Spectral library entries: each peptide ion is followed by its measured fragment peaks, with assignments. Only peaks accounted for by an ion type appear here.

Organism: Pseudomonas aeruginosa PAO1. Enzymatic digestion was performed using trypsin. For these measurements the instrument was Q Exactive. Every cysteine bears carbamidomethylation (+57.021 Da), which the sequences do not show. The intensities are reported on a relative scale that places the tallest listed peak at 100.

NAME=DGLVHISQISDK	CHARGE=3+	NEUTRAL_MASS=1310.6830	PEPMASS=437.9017
peak_mz, relative abundance, ion
171.113, 6, int GL
173.056, 20, b2
201.123, 6, int IS
209.139, 19, int VH-CO
216.097, 14, int SQ
223.155, 30, int HI-CO
237.134, 82, int VH
244.130, 6, y2-H2O
251.150, 25, int HI
258.145, 7, a3
262.139, 39, y2
286.140, 11, b3
329.181, 12, int ISQ
331.160, 8, y3-H2O
349.171, 100, y3
350.219, 39, int LVH
407.241, 9, int GLVH
455.242, 9, y8-H2O++
455.735, 24, y8-NH3++
462.255, 42, y4
464.248, 83, y8++
466.240, 9, int HISQ
504.254, 10, b5-H2O
505.270, 12, y9-NH3++
513.782, 34, y9++
522.270, 11, b5
572.304, 5, y5-H2O
573.288, 19, y5-NH3
590.311, 13, y5
598.833, 12, y11++
617.342, 6, b6-H2O
635.347, 5, b6
660.318, 5, y6-NH3
677.344, 67, y6
704.375, 6, b7-H2O
773.404, 14, y7-NH3
790.429, 68, y7
927.485, 19, y8
Posterior probability: 99%